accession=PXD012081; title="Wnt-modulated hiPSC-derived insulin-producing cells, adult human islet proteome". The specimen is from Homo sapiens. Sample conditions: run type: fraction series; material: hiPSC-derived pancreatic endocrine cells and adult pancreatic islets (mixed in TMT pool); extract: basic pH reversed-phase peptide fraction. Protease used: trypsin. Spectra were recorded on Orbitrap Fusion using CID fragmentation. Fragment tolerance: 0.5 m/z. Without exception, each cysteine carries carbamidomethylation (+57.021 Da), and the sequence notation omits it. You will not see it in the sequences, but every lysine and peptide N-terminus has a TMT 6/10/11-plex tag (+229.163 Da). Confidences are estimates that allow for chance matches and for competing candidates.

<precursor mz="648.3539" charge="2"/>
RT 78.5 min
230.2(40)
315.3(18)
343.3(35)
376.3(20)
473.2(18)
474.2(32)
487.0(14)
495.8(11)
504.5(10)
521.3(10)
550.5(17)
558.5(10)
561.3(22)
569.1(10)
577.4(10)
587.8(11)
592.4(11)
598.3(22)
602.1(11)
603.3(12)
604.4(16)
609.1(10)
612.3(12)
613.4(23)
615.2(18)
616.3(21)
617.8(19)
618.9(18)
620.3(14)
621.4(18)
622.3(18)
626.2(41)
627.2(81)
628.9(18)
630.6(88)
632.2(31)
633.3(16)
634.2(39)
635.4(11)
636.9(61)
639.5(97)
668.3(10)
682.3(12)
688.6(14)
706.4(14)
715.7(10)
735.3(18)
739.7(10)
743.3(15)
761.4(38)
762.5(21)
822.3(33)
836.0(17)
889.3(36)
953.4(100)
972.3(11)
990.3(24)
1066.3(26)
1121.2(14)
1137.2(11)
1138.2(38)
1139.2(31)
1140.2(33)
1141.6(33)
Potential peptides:
  IMSSIQTMR | 99%
Modifications: only the fixed ones; Calculated monoisotopic mass: 1294.6940 Da; Precursor mass error: -0.6 ppm; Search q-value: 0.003
Fragment ions:
mz,ion
953.4,y8
639.5,prec-H2O++
761.4,b5
889.3,b6
343.3,b1
822.3,y7
474.2,b2
561.3,b3
762.5,b5 M+1
315.3,a1
735.3,y6
743.3,b5-H2O